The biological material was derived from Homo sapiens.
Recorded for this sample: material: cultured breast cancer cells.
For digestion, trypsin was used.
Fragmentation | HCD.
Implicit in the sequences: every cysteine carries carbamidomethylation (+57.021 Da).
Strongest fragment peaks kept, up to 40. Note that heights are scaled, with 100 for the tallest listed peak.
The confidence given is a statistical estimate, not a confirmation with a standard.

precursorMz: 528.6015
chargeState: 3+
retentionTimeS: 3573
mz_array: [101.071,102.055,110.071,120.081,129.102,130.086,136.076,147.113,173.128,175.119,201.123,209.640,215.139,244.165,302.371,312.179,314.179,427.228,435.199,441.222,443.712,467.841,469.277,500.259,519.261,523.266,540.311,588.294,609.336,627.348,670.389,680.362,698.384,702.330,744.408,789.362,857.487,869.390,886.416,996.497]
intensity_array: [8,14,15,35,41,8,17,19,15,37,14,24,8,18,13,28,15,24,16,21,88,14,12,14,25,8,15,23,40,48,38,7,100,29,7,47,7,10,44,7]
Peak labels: y1 (175.119), y2 (312.179), y3 (441.222), y4 (588.294), y5 (702.330), y6 (789.362), y7 (886.416), y7²⁺ (443.712), b3 (427.228), b4 (540.311), b5 (627.348), b5²⁺ (314.179), b6 (698.384), b9 (996.497), y7-NH3 (869.390), y7-NH3²⁺ (435.199), b5-H2O (609.336), b6-H2O (680.362), a6 (670.389), int(IS-CO) (173.128), int(IS) (201.123), immonium E (102.055), immonium H (110.071), immonium F (120.081)
Putative IDs: {"(ac)-RVEISAPSNFEHR": "99%"}
Precursor error: -1.6 ppm
Matched intensity: 75%
Backbone bonds with an ion: 10 of 12
Precursor neutral mass: 1582.783 Da
Stretches of unproven order: R1-E3